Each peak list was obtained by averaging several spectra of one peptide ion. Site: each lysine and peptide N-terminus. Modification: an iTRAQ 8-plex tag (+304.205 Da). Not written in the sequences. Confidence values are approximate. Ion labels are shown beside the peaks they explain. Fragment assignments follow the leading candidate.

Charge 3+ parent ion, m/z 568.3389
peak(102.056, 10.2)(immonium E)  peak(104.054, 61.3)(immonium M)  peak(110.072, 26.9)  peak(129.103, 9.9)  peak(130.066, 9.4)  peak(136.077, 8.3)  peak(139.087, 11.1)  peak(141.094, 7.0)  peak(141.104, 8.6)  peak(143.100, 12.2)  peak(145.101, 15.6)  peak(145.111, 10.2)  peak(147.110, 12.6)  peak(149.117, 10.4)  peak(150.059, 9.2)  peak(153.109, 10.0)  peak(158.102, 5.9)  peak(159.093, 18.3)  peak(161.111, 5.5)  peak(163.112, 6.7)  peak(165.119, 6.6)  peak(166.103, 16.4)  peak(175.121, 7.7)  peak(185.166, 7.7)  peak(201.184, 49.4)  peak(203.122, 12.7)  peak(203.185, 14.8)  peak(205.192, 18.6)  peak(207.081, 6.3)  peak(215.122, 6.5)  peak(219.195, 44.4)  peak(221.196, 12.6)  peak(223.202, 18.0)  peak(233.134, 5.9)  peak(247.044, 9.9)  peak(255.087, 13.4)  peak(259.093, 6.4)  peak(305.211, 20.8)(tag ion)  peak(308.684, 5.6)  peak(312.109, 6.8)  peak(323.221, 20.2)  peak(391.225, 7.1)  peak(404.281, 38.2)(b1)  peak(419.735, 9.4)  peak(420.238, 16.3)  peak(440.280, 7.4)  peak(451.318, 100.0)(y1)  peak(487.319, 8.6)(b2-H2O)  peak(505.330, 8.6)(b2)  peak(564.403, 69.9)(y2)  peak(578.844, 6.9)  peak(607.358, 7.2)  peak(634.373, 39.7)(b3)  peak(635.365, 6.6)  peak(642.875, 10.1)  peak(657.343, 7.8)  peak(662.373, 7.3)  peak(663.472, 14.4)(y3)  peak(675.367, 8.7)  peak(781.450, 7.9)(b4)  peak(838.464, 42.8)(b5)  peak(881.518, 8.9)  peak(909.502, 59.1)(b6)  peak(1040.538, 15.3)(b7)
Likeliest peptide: VTEFGAMVIK (0.99)
Calculated mass: 1701.9949 Da; Matched intensity: 46%

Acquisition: Sample origin: Escherichia coli. Fragmentation used: HCD.